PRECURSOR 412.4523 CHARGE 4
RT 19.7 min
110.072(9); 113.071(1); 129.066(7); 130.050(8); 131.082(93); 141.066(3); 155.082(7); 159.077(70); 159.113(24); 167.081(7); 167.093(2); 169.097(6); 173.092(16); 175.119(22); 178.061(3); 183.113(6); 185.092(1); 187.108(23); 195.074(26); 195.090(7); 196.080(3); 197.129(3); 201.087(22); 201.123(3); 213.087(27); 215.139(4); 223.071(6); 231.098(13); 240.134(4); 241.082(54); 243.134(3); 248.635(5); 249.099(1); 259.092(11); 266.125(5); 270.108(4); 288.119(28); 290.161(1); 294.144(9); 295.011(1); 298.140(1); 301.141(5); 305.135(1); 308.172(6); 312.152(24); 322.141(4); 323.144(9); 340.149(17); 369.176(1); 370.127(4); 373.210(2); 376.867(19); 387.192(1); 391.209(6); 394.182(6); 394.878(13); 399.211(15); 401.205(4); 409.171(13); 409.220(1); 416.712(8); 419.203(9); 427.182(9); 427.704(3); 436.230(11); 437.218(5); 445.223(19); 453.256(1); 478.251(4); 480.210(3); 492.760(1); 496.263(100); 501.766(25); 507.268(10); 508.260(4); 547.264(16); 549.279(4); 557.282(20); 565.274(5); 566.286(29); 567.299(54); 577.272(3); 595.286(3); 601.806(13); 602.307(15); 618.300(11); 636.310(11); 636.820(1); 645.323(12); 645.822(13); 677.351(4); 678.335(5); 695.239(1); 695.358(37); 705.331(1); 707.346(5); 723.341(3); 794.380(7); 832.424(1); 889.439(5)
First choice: EEVSAELGHQAPSHR
How sure: 0.99
Elemental formula: C68H107N23O25; Monoisotopic mass: 1645.7808 Da; Error: -0.5 ppm; From protein: Sarcoplasmic reticulum histidine-rich calcium-binding protein (HRC, P23327); Position in protein: 428-442; Stretches of unproven order: S13-H14
Ion assignments: 110.072 -> imm(H), 131.082 -> int(SA-CO), 141.066 -> int(SA-H2O), 159.077 -> int(SA), 159.113 -> int(VS-CO), 167.081 -> int(PS-H2O), 167.093 -> int(GH-CO), 169.097 -> int(AP), 173.092 -> int(AE-CO), 175.119 -> y1, 185.092 -> int(PS), 187.108 -> int(VS), 195.090 -> int(GH), 201.087 -> int(AE), 215.139 -> int(EL-CO), 231.098 -> a2, 241.082 -> b2-H2O, 243.134 -> int(EL), 248.635 -> y4++, 259.092 -> b2, 266.125 -> int(HQ), 270.108 -> int(SAE-H2O), 288.119 -> int(SAE), 308.172 -> int(LGH), 323.144 -> int(GHQ), 340.149 -> b3-H2O, 394.182 -> int(GHQA), 399.211 -> y3, 401.205 -> int(SAEL), 416.712 -> y7++, 427.182 -> b4-H2O, 436.230 -> int(LGHQ), 445.223 -> y8++, 478.251 -> y4-H2O, 492.760 -> y9-H2O++, 496.263 -> y4, 501.766 -> y9++, 557.282 -> y10-H2O++, 566.286 -> y10++, 567.299 -> y5, 601.806 -> y11++, 602.307 -> y11++ isotope, 636.310 -> y12-H2O++, 645.323 -> y12++, 645.822 -> y12++ isotope, 677.351 -> y6-H2O, 678.335 -> y6-NH3, 695.358 -> y6, 832.424 -> y7, 889.439 -> y8

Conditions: Source organism: Homo sapiens. Fragmentation = HCD.